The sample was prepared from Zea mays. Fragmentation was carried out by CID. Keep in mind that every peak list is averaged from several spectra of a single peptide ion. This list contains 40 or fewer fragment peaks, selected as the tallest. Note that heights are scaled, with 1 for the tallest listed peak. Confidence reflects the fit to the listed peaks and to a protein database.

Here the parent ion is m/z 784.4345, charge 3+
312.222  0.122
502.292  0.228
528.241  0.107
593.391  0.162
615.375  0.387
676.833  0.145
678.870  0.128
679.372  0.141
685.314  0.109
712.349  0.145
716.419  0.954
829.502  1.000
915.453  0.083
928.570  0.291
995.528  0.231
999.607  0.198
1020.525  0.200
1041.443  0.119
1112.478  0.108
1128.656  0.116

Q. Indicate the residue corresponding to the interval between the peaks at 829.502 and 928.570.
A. That is a gap of 99.068, so it matches valine (V) (residue mass 99.068).

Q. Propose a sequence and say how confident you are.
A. VLVPIAN(+0.98)GTEPMEAVITIDVLR
Assignment confidence: very high

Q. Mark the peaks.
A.
- y4, 502.292
- y5, 615.375
- y6, 716.419
- y7, 829.502
- y8, 928.570
- y9, 999.607
- y10, 1128.656
- y12²⁺, 678.870
- y17²⁺, 915.453
- y19²⁺, 1020.525
- b3, 312.222
- b6, 593.391
- b10, 995.528
- internal PMEAV, 528.241
- y12²⁺ iso1, 679.372

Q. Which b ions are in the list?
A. b3, b6 and b10.

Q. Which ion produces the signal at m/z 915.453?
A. The peak at m/z 915.453 is y17²⁺: the last 17 residues (ANGTEPMEAVITIDVLR), charge 2+.

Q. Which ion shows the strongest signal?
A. The peak at m/z 829.502 is the ion y7, which here means the last 7 residues (ITIDVLR), charge 1+.